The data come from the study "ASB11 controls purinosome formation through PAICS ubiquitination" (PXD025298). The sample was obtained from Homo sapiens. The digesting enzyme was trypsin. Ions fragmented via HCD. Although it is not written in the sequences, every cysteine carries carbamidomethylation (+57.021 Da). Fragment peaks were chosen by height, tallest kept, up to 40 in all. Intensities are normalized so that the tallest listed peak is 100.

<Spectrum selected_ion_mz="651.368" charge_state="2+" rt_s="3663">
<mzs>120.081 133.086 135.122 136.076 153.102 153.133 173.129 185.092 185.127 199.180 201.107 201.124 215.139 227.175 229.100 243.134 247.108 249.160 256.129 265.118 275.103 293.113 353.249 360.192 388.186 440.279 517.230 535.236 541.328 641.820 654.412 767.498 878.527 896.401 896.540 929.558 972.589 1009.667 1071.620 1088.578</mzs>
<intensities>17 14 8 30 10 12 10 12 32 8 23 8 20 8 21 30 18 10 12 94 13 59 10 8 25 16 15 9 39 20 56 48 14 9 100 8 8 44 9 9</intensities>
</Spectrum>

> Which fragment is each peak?
153.13 y1+ | 353.25 y3+ | 440.28 y4+ | 541.33 y5+ | 654.41 y6+ | 767.50 y7+ | 896.54 y8+ | 293.11 b2+ | 535.24 b4+ | 135.12 y1-H2O+ | 878.53 y8-H2O+ | 275.10 b2-H2O+ | 388.19 b3-H2O+ | 517.23 b4-H2O+ | 265.12 a2+ | 173.13 int SI-CO | 199.18 int II-CO | 201.12 int SI | 215.14 int IT | 227.18 int II | 243.13 int IE | 136.08 immonium Y

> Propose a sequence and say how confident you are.
EYIEIITSSIK(+6.02)
Certainty: near certain, 99%

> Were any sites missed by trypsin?
Missed sites: 0.

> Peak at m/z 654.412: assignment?
The ion at m/z 654.412 is y6+, corresponding to the last 6 residues (ITSSIK), charge 1+.

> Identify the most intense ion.
The peak at m/z 896.540 is assigned to y8+, which represents the last 8 residues (EIITSSIK), charge 1+.